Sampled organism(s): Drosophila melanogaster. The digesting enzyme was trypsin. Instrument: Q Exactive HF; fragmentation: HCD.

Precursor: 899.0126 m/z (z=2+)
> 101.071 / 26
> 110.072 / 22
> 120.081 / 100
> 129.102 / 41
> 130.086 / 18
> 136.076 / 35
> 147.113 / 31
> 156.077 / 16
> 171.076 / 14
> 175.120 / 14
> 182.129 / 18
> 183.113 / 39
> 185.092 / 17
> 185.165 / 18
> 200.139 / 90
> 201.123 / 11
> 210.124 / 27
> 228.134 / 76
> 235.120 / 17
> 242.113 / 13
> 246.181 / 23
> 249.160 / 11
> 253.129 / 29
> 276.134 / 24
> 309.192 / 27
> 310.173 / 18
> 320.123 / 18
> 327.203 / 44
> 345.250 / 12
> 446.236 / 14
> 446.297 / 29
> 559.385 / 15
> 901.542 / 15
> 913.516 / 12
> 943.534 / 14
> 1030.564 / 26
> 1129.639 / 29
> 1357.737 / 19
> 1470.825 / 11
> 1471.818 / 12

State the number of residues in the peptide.
16 residues in total.

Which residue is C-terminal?
Lysine, symbol K.

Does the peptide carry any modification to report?
Modifications to report: none.

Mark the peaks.
y1 = 147.113; y2 = 246.181; y3 = 345.250; y4 = 446.297; y5 = 559.385; y8 = 901.542; y12 = 1357.737; y13 = 1470.825; b2 = 228.134; b3 = 327.203; y1-H2O = 129.102; y1-NH3 = 130.086; b2-H2O = 210.124; b3-H2O = 309.192; b3-NH3 = 310.173; a1 = 101.071; a2 = 200.139; int(TV-H2O) = 183.113; int(TV) = 201.123; y13 iso1 = 1471.818

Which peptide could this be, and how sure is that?
QVVIDNNLQDVITVVK
Chance of being right: 0.99

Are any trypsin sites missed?
No.